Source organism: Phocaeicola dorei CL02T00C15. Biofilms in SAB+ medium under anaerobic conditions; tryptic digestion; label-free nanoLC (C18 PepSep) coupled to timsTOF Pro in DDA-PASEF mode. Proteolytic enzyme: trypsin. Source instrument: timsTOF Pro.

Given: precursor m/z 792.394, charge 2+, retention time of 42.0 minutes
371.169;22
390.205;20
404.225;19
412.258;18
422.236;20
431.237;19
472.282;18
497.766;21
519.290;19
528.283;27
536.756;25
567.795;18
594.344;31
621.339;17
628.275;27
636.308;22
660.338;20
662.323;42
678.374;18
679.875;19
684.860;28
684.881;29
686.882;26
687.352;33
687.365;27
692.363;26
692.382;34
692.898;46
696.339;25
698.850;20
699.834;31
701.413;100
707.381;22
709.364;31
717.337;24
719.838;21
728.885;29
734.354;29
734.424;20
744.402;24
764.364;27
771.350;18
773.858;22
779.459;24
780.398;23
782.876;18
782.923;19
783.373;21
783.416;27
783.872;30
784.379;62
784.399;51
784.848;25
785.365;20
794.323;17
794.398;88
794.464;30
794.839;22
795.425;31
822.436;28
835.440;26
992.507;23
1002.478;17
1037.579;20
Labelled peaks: y3 +QTR 404.23, y6 +SAF 709.36, y7 +L 822.44, y13-NH3++ 734.35, parent-H2O++ 783.37, parent-NH3++ 783.87
Proposed peptide: VGFENQSLSAFQTR
Probability correct: 60%
Could also be: none found
Observed mass: 1582.773 Da